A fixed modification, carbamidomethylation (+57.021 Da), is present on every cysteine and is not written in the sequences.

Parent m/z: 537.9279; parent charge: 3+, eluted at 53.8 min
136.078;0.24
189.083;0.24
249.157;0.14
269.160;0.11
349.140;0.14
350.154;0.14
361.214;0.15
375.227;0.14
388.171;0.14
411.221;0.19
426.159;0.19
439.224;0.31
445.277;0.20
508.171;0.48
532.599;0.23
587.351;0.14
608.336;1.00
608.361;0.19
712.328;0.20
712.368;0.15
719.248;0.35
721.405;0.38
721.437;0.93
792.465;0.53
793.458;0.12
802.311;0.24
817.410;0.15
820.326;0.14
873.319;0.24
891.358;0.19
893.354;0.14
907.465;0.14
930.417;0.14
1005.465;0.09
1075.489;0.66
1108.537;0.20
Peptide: SEM(+15.99)GSPNTALYGQIK (probable)
Mass error: +0.5 ppm | Intensity explained: 46% | Bond coverage: 5 of 14 | Protein match: Uncharacterized protein (D915_004302, A0A4E0RF41) | Taxon: Fasciola hepatica | Order not shown by the fragments: S1-S5, P6-T8, G12-K15
What each peak is: Y immonium (136.078); a2 (189.083); y6²⁺ (361.214); y4 (445.277); b5 (508.171); y5 (608.336); y6 (721.437); y7 (792.465); b8-H2O (802.311); b8 (820.326); b9 (891.358)

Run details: The sample comes from Fasciola hepatica. The sample: material: extracellular vesicles from excretory-secretory products; time: adult stage, 5 h culture; extract: gravity flow dialysis isolation. Digestion of the proteins employed trypsin.